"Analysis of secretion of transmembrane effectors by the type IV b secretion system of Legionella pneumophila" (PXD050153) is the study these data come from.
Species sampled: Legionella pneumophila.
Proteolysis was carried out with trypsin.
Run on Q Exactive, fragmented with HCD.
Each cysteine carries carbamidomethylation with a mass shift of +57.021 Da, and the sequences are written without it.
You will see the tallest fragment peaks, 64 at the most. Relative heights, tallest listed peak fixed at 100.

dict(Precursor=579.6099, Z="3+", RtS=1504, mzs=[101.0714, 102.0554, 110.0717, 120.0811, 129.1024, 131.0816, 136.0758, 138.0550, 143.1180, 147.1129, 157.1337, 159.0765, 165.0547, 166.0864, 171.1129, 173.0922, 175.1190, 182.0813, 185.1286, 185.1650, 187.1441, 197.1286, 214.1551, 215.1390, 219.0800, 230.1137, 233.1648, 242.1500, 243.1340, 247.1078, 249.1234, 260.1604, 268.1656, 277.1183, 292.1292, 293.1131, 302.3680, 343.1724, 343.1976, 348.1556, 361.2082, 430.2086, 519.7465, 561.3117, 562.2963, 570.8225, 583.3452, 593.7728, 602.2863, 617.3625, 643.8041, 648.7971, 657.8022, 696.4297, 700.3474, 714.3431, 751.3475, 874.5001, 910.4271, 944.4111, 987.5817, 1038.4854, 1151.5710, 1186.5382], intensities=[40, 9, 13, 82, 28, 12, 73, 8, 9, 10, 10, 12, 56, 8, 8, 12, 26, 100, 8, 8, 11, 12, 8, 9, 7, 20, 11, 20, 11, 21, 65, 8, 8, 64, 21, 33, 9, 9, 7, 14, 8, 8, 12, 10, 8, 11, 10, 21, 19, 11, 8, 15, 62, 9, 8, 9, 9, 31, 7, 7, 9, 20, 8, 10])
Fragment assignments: [(182.08, "y1+"), (277.12, "b2+"), (348.16, "b3+"), (944.41, "b8+"), (1186.54, "b10+"), (593.77, "b10++"), (657.80, "b11++"), (714.34, "b12++"), (292.13, "y2-H2O+"), (293.11, "y2-NH3+"), (648.80, "b11-H2O++"), (249.12, "a2+"), (173.09, "internal AT"), (214.16, "internal QI-CO"), (215.14, "internal LE-CO"), (242.15, "internal QI"), (243.13, "internal LE"), (101.07, "immonium Q"), (102.06, "immonium E"), (110.07, "immonium H"), (120.08, "immonium F"), (136.08, "immonium Y")]
Top candidate: FEATDKDHLEQIQY
Conf.: 99%
Monoisotopic mass: 1735.8053 Da
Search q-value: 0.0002
Measured neutral mass: 1735.808 Da
Specificity: one end was not made by the enzyme
Stretches of unproven order: F1-E2, T4-H8, L9-E10